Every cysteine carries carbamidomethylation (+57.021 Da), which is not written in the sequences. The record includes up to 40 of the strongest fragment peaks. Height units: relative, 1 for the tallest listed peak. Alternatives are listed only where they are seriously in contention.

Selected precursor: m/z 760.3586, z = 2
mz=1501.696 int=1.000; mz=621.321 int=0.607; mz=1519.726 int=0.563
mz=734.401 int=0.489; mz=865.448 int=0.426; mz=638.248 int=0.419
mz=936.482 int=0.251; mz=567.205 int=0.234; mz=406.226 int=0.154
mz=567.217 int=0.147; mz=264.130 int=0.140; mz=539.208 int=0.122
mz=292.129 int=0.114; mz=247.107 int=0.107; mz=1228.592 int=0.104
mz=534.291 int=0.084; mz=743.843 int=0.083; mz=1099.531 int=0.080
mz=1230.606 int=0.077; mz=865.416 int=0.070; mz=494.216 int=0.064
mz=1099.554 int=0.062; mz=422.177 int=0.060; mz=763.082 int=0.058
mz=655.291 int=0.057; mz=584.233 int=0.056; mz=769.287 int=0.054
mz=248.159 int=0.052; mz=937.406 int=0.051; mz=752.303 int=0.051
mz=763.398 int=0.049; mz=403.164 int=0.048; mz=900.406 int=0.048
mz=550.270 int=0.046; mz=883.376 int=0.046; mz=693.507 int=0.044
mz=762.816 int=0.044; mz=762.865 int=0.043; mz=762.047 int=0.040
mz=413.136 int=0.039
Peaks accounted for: 248.159 (y2 +TK), 406.226 (y4 +TG), 534.291 (y5 +Q), 621.321 (y6 +S), 734.401 (y7 +L), 865.448 (y8 +M), 936.482 (y9 +A), 1099.554 (y10 +Y), 550.270 (y10++), 1228.592 (y11 +E), 292.129 (b2 +QY), 584.233 (b4 +EY), 403.164 (b3-H2O), 567.205 (b4-NH3), 638.248 (b5-NH3), 769.287 (b6-NH3), 264.130 (a2)
Call: QYEYAMLSQTGTK
Reliability: 0.99
Mods: none; Calculated monoisotopic mass: 1518.7024 Da; Precursor mass error: +0.1 ppm; Share of listed intensity explained: 53%; Cleavages seen: 9 of 12; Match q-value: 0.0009; Source protein: TonB-linked outer membrane protein, SusC/RagA family (SAMN05444388_103166, A0A1M5KPX7); Species: Flavobacterium johnsoniae; Precursor neutral mass: 1518.703 Da; Specificity: one end was not made by the enzyme

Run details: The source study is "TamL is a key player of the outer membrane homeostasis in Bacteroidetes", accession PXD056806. The sample comes from Flavobacterium johnsoniae. Sample details: medium: CYE medium. Cleavage enzyme: trypsin. Data were collected on timsTOF Pro.